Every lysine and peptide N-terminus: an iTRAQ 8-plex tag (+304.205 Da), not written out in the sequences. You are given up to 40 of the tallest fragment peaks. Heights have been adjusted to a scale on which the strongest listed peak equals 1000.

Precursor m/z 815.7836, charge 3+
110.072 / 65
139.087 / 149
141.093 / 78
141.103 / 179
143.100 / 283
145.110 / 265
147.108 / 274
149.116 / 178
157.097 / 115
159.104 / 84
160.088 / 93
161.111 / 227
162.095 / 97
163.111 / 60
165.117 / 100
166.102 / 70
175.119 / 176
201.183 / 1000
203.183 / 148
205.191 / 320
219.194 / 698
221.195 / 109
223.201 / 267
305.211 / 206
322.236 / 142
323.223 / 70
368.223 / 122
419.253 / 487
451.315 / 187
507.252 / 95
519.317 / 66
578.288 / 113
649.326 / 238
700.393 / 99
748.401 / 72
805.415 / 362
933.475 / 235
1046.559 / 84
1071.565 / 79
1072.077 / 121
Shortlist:
  NKGEFTNLQGVAASSTGR (confident)
Modifications: only the fixed ones; Formula: C90[13C]14H173N31[15N]2O34; Explained intensity: 29%; Bond coverage: 10 of 17; Residues the ladder does not order: K2-E4, F5-N7, S14-G17
Peak identities:
- b1, 419.253
- y9, 805.415
- y7, 649.326
- y10, 933.475
- tag ion, 305.211
- y1, 175.119
- y6, 578.288
- b7++, 700.393
- y5, 507.252
- y11, 1046.559
- y8, 748.401
- b4++, 519.317

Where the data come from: Species: Acanthochromis polyacanthus. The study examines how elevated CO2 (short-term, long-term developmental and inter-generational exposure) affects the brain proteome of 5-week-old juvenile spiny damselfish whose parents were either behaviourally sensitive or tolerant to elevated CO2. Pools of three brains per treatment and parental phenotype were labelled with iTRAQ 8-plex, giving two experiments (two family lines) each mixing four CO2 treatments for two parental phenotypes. Sample details: material: whole brain; time: juvenile, 5 weeks old; extract: protein, tryptic peptides, SCX fractionated; mixed channels: control and elevated CO2 (short-term, long-term, inter-generational) for sensitive and tolerant parental phenotypes. Digestion enzyme: trypsin. Analysis was carried out on Q Exactive HF.